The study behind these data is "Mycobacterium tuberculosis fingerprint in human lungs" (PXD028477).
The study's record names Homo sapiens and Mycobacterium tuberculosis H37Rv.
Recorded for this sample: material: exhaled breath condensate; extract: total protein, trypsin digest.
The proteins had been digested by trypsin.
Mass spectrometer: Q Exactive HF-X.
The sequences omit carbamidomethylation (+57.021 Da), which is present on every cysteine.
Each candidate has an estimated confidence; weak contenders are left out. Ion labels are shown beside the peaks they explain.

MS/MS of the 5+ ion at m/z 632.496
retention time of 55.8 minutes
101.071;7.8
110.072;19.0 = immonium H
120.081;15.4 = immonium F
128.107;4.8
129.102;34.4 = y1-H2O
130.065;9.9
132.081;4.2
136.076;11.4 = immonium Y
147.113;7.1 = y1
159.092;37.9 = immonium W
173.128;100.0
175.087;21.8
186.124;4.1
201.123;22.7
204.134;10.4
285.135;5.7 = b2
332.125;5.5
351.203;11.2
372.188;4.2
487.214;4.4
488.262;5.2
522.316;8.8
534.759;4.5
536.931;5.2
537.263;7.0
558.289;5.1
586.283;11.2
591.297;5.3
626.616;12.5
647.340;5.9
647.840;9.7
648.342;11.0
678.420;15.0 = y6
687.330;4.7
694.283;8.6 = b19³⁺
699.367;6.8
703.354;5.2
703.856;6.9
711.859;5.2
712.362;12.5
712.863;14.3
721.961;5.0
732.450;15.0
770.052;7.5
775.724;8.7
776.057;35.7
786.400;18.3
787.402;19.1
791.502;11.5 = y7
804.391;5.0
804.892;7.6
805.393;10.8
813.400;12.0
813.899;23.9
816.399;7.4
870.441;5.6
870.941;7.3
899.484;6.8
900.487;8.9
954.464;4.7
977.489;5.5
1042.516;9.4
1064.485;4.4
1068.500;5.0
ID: HFDGSYSTFGEHRGNSEGN[Deamidated]TWLTAFVLK
Probability: 25%
Close rivals: HFDGSYSTFGEHRGN[Deamidated]SEGNTWLTAFVLK - 25%; something else - 50%